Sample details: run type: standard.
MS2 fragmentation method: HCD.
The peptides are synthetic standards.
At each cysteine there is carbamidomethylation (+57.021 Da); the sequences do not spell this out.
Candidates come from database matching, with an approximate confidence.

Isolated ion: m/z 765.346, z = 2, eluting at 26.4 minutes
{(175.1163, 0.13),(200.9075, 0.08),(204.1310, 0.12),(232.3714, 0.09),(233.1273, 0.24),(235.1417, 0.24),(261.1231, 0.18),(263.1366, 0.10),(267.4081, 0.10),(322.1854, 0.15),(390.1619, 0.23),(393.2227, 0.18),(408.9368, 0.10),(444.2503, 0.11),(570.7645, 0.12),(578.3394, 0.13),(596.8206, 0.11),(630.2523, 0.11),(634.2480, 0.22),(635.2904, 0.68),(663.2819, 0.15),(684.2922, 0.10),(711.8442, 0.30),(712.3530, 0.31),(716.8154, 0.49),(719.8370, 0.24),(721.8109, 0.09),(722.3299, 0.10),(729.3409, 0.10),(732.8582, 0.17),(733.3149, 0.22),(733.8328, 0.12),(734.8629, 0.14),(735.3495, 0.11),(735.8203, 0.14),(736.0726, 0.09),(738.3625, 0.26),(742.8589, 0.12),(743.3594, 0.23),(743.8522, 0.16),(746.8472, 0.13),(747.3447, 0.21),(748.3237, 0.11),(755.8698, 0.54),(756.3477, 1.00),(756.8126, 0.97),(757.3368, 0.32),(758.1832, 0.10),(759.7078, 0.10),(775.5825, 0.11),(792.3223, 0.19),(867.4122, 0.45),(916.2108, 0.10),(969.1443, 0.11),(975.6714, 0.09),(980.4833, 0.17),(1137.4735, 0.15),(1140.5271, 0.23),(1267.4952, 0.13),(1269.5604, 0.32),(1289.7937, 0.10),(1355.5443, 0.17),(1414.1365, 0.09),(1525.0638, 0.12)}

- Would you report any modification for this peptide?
  No.

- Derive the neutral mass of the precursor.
  By the relation M = (m/z − 1.00728) × 2, M is 1528.677 Da.

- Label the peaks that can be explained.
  [(756.35, "p-H2O++"), (635.29, "y10++"), (716.82, "y11++"), (867.41, "y7"), (1269.56, "y10"), (738.36, "y6"), (233.13, "a2"), (1140.53, "y9"), (390.16, "b3"), (792.32, "b6"), (261.12, "b2"), (393.22, "y3"), (980.48, "y8"), (322.19, "y2"), (1137.47, "b9"), (663.28, "b5"), (578.34, "y5"), (175.12, "y1"), (570.76, "y9++")]

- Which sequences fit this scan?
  {"PYECLECGKAFR": "high, 99%"}